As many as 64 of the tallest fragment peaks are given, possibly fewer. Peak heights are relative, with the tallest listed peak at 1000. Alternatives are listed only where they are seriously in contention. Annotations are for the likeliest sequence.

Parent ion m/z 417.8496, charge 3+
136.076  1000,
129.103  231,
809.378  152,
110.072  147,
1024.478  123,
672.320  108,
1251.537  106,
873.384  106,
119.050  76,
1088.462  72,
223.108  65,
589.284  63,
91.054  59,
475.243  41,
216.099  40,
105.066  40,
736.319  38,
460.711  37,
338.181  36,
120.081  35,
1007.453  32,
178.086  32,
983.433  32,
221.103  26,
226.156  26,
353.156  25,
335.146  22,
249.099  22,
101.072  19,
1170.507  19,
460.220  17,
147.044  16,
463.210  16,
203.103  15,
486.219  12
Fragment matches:
mz,ion
136.076,immonium Y
809.378,y6-CH4SO
110.072,immonium H
672.320,y5-CH4SO
1251.537,parent
873.384,y6
1088.462,y8
223.108,a2
589.284,y4
475.243,y3
216.099,internal-SQ
736.319,y5
338.181,y2
353.156,internal-SQH
335.146,internal-SQH-H2O
101.072,immonium Q
Putative IDs:
1. YSQHM(+15.99)NHRY (99%)
Mods: oxidation on M5 | Formula: C53H74N18O16S | Theoretical neutral mass: 1250.5251 Da | Matched intensity: 70% | Backbone bonds with an ion: 6 of 8 | Precursor neutral mass: 1250.527 Da | Stretches of unproven order: S2-Q3, R8-Y9

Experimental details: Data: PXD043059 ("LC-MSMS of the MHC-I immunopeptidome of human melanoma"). Source species: Homo sapiens. The sample: extract: MHC class I immunoprecipitated peptides. The peptides under study were measured in the absence of a protease digestion step. Acquisition was done on orbitrap.